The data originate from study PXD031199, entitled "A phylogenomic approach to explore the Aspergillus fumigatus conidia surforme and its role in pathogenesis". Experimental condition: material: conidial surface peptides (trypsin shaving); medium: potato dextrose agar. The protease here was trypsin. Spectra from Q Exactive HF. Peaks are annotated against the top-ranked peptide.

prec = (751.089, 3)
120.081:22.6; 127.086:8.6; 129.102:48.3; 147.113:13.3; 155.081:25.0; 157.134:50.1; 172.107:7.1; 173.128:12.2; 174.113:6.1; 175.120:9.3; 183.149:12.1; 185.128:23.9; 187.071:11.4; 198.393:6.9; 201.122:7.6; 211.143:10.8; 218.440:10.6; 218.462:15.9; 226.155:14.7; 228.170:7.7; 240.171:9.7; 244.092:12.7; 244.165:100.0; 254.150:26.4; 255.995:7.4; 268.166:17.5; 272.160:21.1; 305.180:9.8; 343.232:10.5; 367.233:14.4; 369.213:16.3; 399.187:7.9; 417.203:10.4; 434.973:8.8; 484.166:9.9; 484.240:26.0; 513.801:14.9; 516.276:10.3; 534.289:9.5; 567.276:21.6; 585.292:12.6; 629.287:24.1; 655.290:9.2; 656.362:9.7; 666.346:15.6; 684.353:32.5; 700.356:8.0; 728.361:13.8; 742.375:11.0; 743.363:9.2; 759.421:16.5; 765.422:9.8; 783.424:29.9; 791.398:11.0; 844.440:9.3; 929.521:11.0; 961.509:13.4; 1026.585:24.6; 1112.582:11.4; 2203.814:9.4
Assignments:
147.11  y1
244.17  y2
343.23  y3
759.42  y7
929.52  y9
1026.59  y10
513.80  y10++
185.13  b2
272.16  b3
1112.58  b11
129.10  y1-H2O
226.16  y2-H2O
254.15  b3-H2O
367.23  b4-H2O
157.13  a2
244.09  GEG internal
268.17  LPG internal
369.21  PGLT internal
484.24  PGLTD internal
Suggested sequence: ALSIVKQGEGELPGLTDTVVPK
Estimated confidence: good, 90%
Calculated mass: 2250.2471 Da
Share of listed intensity explained: 48%
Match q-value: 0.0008
Peptide ends: one end was not made by the enzyme